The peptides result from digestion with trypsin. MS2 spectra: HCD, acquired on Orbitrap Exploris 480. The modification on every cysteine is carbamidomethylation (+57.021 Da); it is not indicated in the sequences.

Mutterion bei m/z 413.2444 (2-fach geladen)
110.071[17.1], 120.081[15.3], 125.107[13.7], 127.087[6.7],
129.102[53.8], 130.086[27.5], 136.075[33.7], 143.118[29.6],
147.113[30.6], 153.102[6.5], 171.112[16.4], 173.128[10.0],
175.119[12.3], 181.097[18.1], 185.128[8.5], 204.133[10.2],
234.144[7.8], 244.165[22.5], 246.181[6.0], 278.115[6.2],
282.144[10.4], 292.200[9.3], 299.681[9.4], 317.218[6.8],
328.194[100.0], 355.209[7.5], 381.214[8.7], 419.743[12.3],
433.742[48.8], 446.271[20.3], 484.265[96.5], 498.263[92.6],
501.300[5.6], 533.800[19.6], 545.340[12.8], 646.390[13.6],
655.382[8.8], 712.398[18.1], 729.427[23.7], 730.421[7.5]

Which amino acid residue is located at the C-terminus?
Lysine [K].

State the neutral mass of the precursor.
824.474 Da = 2 × (m/z − 1.00728).

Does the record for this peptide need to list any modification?
No, there is none to report.

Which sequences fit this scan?
LGGPGSLPK (prob. 99%)

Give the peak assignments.
147.113 y1; 244.165 y2; 501.300 y5; 299.681 y6^2; 655.382 y7; 328.194 y7^2; 712.398 y8; 171.112 b2; 129.102 y1-H2O; 130.086 y1-NH3; 153.102 b2-H2O; 143.118 a2

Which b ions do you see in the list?
b2.